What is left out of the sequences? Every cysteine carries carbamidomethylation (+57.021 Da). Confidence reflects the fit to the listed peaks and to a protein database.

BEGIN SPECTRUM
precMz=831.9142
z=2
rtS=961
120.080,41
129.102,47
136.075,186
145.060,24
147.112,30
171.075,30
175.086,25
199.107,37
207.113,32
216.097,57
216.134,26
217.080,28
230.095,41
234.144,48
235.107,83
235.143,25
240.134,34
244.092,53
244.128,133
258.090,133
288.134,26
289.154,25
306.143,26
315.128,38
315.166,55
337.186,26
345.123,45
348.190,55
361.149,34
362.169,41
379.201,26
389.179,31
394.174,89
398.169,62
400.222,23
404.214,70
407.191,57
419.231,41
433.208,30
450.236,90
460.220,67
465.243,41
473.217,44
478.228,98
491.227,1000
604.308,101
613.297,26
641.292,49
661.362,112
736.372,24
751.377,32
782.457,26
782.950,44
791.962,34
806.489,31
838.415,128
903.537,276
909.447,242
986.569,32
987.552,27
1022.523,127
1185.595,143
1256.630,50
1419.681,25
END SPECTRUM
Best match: SGVYAYLASFLPCSK [confident, 99%]
Elemental formula: C77H115N17O22S; Cleavages seen: 13 of 14; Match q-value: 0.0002; Measured neutral mass: 1661.814 Da
Peak assignments:
120.080 imm F
129.102 y_1-H2O
136.075 imm Y
145.060 b_2
147.112 y_1
207.113 int(YA-CO)
216.134 a_3
230.095 int(PC-CO)
234.144 y_2
235.107 int(YA)
244.128 b_3
258.090 int(PC)
288.134 int(ASF-H2O)
306.143 int(ASF)
345.123 int(PCS)
348.190 int(AYL)
389.179 b_4-H2O
394.174 y_3
398.169 int(YAY)
407.191 b_4
419.231 int(AYLA)
450.236 a_5
460.220 b_5-H2O
473.217 y_4-H2O
478.228 b_5
491.227 y_4
604.308 y_5
613.297 a_6
641.292 b_6
751.377 y_6
838.415 y_7
909.447 y_8
1022.523 y_9
1185.595 y_10
1256.630 y_11
1419.681 y_12

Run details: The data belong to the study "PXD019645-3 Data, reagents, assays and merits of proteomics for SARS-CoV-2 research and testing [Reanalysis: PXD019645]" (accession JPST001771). Sample conditions: material: cells. Proteins were digested with trypsin. What were the spectra measured on? Orbitrap Fusion Lumos.